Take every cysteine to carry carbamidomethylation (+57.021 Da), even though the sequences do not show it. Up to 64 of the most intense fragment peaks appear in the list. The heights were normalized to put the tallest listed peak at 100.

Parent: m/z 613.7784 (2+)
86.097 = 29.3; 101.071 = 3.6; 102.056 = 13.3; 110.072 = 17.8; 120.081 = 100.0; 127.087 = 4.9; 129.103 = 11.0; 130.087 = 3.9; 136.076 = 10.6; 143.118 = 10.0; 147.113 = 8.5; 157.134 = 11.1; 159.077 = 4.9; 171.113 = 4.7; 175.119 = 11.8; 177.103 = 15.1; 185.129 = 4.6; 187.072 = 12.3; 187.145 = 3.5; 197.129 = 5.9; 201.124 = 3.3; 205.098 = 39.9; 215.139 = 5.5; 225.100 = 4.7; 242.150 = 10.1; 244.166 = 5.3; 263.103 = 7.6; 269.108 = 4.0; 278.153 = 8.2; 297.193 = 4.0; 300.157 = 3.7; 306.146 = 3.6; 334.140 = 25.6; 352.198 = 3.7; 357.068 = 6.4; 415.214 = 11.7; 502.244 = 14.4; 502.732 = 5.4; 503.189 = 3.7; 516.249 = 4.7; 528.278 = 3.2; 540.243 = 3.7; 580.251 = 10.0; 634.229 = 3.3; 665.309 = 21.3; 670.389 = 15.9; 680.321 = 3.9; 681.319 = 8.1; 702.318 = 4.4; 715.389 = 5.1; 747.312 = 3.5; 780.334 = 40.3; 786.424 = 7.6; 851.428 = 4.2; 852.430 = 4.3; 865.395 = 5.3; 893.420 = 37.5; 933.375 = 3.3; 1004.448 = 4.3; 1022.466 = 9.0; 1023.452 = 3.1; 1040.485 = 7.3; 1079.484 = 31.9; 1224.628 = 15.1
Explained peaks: 120.081 [F immonium] | 780.334 [y6] | 205.098 [b2] | 893.420 [y7] | 1079.484 [y9] | 86.097 [L/I immonium] | 334.140 [b3] | 665.309 [y5] | 110.072 [H immonium] | 177.103 [a2] | 502.244 [y4] | 102.056 [E immonium] | 187.072 [GE internal] | 415.214 [y3] | 129.103 [y1-H2O] | 136.076 [Y immonium] | 1022.466 [y8] | 147.113 [y1] | 278.153 [y2] | 502.732 [y8-H2O++] | 159.077 [GE-CO internal] | 225.100 [SH internal] | 1004.448 [y8-H2O] | 269.108 [HM internal] | 130.087 [y1-NH3] | 300.157 [GEL internal] | 503.189 [DYSH internal] | 540.243 [y9++] | 306.146 [a3]
First choice: FGELDYSHMK
ID confidence: 99%
Modifications: none
Formula: C55H79N13O17S
Monoisotopic mass: 1225.5438 Da
Backbone bonds with an ion: 9 of 9
Stretches of unproven order: none

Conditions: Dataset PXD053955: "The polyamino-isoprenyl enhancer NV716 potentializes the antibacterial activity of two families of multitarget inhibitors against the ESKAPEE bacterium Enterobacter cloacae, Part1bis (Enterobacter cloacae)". Source species: Enterobacter cloacae. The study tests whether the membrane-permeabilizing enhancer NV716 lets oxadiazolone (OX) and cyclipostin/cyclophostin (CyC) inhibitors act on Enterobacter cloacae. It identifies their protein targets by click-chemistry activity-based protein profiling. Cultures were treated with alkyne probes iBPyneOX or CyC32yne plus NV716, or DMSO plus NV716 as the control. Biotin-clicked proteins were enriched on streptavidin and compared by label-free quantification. Recorded for this sample: strain: ATCC 23355; material: cell lysate; extract: streptavidin enrichment of click-labelled proteins. The protease used was trypsin. The spectra were recorded on Q Exactive Plus. Fragment peaks have been charge-reduced to 1+ wherever their charge could be determined.